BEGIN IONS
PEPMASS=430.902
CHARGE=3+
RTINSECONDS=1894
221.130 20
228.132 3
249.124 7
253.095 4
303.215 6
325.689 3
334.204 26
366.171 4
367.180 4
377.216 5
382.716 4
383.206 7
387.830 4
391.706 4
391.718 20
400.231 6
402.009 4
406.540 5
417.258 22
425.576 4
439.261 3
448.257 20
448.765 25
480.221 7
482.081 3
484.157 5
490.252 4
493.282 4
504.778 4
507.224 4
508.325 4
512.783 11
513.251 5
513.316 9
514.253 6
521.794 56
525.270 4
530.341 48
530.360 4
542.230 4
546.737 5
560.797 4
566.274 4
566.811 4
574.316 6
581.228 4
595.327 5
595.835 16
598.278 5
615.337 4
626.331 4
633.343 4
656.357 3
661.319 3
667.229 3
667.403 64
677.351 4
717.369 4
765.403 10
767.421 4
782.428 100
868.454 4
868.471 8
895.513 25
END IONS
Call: TFFIDHINKR
Match confidence: confident
Monoisotopic mass: 1289.6881 Da
Intensity explained: 70%
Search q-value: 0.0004
Stretches of unproven order: K9-R10
Fragment assignments: 221.13 a2 | 228.13 int IN | 249.12 b2 | 253.10 int DH | 303.22 y2 | 325.69 y5-NH3^2+ | 334.20 y5^2+ | 382.72 y6-H2O^2+ | 383.21 y6-NH3^2+ | 391.72 y6^2+ | 400.23 y3-NH3 | 417.26 y3 | 448.26 y7^2+ | 480.22 int DHIN | 512.78 y8-H2O^2+ | 513.32 y4-NH3 | 521.79 y8^2+ | 530.34 y4 | 595.33 y9^2+ | 667.40 y5 | 765.40 y6-NH3 | 782.43 y6 | 895.51 y7

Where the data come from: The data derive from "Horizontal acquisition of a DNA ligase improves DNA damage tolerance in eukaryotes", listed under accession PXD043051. Organism: Adineta vaga. Experimental condition: material: whole animal soluble protein extract. The digestion used trypsin. Data acquired on timsTOF Pro.